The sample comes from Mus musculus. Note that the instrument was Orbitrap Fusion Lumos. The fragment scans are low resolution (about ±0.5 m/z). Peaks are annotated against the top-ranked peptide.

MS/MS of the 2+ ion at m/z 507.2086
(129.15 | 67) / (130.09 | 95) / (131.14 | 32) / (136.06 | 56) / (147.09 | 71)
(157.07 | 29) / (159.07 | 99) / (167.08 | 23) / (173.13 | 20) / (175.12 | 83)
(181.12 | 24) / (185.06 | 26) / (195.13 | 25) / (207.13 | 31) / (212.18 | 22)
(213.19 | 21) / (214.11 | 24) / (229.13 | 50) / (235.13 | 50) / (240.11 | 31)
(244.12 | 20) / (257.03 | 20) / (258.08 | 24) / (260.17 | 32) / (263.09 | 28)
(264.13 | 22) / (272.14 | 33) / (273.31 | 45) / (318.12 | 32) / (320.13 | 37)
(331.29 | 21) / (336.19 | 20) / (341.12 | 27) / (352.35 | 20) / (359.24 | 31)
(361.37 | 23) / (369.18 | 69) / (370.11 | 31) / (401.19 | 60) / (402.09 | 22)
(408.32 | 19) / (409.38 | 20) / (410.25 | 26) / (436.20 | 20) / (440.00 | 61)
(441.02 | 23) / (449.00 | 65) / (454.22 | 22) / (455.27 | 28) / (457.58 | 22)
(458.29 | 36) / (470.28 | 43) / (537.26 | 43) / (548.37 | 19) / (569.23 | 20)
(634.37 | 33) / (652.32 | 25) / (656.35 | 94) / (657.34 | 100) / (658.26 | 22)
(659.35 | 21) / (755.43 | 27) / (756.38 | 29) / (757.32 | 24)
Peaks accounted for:
y1-18 157.07
y1 175.12
b3 260.17
y3 401.19
y3+i 402.09
precursor-98^2 458.29
y4-98 470.28
y5-98 656.35
Candidate peptides:
1) TGTWS[+79.9663]PER: secure
Modified residues: phosphorylation on S5
Theoretical neutral mass: 1012.4015 Da
Precursor error: +1.1 ppm
Cleavages seen: 3 of 7
From protein: Voltage-dependent P/Q-type calcium channel subunit alpha-1A (Cacna1a, P97445)
Organism: Mus musculus
Precursor neutral mass: 1012.403 Da
Order taken from the database: T1-T3, W4-S5, P6-E7